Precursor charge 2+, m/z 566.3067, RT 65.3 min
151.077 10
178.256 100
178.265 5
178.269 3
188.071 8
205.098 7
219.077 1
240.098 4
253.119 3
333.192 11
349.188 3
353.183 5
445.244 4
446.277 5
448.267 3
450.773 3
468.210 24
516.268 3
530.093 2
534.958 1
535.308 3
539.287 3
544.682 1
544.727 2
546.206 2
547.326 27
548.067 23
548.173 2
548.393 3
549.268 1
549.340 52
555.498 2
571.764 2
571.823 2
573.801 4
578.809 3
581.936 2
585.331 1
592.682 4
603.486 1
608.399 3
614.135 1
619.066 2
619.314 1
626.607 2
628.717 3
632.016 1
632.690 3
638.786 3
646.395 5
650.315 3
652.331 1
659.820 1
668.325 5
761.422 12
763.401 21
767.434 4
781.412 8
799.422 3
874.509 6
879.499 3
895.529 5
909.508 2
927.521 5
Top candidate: EQIDVTLKW - confident
Elemental formula: C52H82N12O16 | Backbone bonds with an ion: 7 of 8 | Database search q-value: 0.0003 | Taxon: Homo sapiens | Residues whose order the peaks leave open: E1-Q2
Fragment annotation: 205.10 -> y1; 240.10 -> b2-18; 333.19 -> y2; 353.18 -> b3-18; 446.28 -> y3; 468.21 -> b4-18; 547.33 -> y4; 646.40 -> y5; 668.33 -> b6-18; 761.42 -> y6; 781.41 -> b7-18; 799.42 -> b7; 874.51 -> y7; 909.51 -> b8-18; 927.52 -> b8

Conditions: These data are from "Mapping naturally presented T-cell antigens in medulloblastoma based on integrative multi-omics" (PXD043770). Biological source: Homo sapiens. The sample: material: brain tumor tissue; clinical group: medulloblastoma; extract: HLA class I immunoprecipitation (W6/32). Measurement was carried out with no protease digestion. Fragmentation was carried out by CID, with Orbitrap Fusion Lumos as the instrument.